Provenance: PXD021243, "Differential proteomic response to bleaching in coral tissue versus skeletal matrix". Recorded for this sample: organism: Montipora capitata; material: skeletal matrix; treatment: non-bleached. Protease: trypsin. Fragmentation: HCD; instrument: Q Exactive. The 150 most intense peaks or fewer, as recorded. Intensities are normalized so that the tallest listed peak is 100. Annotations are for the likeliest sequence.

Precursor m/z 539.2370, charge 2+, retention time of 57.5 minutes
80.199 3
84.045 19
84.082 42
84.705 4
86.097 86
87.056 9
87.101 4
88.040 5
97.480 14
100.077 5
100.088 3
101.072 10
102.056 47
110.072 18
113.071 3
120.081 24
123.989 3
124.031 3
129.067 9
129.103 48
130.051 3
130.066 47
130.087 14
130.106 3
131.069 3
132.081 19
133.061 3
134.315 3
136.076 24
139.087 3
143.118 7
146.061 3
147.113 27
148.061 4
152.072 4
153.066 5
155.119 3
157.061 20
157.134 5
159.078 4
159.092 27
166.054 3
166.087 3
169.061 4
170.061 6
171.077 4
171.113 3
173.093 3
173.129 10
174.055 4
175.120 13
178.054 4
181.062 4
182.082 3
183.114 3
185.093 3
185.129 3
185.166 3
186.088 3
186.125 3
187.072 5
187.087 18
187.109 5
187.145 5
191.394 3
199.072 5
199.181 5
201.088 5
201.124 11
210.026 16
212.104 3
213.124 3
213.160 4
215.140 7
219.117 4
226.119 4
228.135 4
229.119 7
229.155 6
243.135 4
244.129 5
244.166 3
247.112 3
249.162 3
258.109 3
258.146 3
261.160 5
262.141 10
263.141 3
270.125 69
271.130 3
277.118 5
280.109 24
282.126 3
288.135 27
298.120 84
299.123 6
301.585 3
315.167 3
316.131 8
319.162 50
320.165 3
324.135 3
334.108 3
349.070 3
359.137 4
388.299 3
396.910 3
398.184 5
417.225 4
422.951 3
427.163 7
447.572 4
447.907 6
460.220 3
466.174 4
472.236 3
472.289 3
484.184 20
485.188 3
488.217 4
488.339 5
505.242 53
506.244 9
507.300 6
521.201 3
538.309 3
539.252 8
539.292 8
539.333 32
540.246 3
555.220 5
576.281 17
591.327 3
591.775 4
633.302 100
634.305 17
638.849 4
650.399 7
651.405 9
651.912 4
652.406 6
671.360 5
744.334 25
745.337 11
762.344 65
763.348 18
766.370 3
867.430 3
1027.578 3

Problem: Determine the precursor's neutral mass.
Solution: The neutral mass is 1076.459 Da, from (m/z − 1.00728) × 2.

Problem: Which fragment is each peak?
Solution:
mz,ion
84.05,immonium E-H2O
84.08,immonium K-NH3
88.04,immonium D
101.07,internal GA-CO
102.06,a1
129.07,internal GA
129.10,y1-H2O
130.09,y1-NH3
147.11,y1
159.08,internal EG-CO
159.09,immonium W
169.06,internal EG-H2O
187.07,internal EG
244.13,y2-H2O
258.11,internal EGA
262.14,y2
288.14,a2
298.12,b2-H2O
299.12,b2-H2O M+1
316.13,b2
319.16,y3
320.17,y3 M+1
359.14,internal WGD
427.16,b3-H2O
484.18,b4-H2O
485.19,b4-H2O M+1
488.22,y4-NH3
505.24,y4
506.24,y4 M+1
555.22,b5-H2O
576.28,y5
633.30,y6
634.31,y6 M+1
744.33,y7-H2O
745.34,y7-H2O M+1
762.34,y7
763.35,y7 M+1

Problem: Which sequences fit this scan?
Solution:
#1 EWEGAWGDK | near certain, 99%

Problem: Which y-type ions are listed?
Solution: y1, y2, y3, y4, y5, y6 and y7.

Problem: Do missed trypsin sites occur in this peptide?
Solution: Missed sites: 0.

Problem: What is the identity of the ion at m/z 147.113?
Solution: m/z 147.113, ion y1, the last residue (K), charge 1+.

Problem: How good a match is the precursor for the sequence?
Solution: Using the theoretical m/z of 539.2354, one obtains an error of +2.9 ppm.